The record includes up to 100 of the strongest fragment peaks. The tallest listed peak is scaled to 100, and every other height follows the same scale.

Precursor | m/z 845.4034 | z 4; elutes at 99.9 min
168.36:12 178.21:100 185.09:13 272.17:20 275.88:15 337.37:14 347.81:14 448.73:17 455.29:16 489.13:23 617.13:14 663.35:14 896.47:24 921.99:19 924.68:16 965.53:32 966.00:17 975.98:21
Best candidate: GDLEEAVQMLVEGK(+114.04)EEGPAAWEGPNQDLPR
Probability correct: 60%
Alternative assignments: -
Fragment ions: {"896.47": "y8", "272.17": "y2", "448.73": "y8 2+"}

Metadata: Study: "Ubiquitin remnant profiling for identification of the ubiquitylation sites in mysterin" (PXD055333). The sample is from Homo sapiens. Conditions of this sample: strain: HEK293T; material: cells; genotype: mysterin RZ finger mutant (H4509A) overexpression; extract: K-ε-GG ubiquitin remnant peptide enrichment. Digestion: trypsin. Instrument used: Orbitrap Fusion Lumos. Fragmentation used: HCD.